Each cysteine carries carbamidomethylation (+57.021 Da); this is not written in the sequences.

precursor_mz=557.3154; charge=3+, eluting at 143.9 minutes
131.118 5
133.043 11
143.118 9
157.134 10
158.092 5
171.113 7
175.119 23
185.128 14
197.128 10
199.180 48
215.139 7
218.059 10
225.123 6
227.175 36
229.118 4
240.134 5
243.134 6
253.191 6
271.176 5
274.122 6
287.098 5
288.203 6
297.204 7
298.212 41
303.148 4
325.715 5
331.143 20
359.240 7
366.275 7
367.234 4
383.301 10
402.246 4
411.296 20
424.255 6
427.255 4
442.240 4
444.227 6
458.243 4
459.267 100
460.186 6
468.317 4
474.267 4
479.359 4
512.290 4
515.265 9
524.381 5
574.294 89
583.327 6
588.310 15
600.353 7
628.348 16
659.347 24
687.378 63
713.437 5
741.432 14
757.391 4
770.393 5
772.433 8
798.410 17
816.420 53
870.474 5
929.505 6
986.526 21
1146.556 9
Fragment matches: y1+ at 175.12; y2+ at 288.20; y3+ at 402.25; y4+ at 459.27; y5+ at 574.29; y6+ at 687.38; y7+ at 816.42; y8+ at 929.51; y9+ at 986.53; y10+ at 1146.56; y12+++ at 458.24; b2+ at 227.18; b3+ at 298.21; b4+ at 411.30; b5+ at 524.38; b7+ at 741.43; y1-NH3+ at 158.09; y2-NH3+ at 271.18; y4-NH3+ at 442.24; y7-H2O+ at 798.41; a2+ at 199.18; a4+ at 383.30; a7+ at 713.44; internal GL-CO at 143.12; internal LA-CO at 157.13; internal GL at 171.11; internal LA at 185.13; internal LE-CO at 215.14; internal CG at 218.06; internal LE-H2O at 225.12; internal LN(deam) at 229.12; internal LE at 243.13; internal LC at 274.12; internal N(deam)GN at 287.10; internal LCG at 331.14; internal LLCG at 444.23; internal CGLE at 460.19; imm. C(cam) at 133.04
Best match: LLALLCGLELN(deam)GNLR
Estimated confidence: almost certain
PTMs: deamidation on N11
Calculated mass: 1668.9233 Da
Precursor error: +0.7 ppm
Share of listed intensity explained: 79%
Cleavages seen: 13 of 14
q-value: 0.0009
Precursor neutral mass: 1668.924 Da
Order taken from the database: none

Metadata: Biological source: Dicentrarchus labrax. Recorded for this sample: material: liver; time: 85 days of feeding. The protein sample was treated with trypsin for digestion. The peptides were measured on Q Exactive.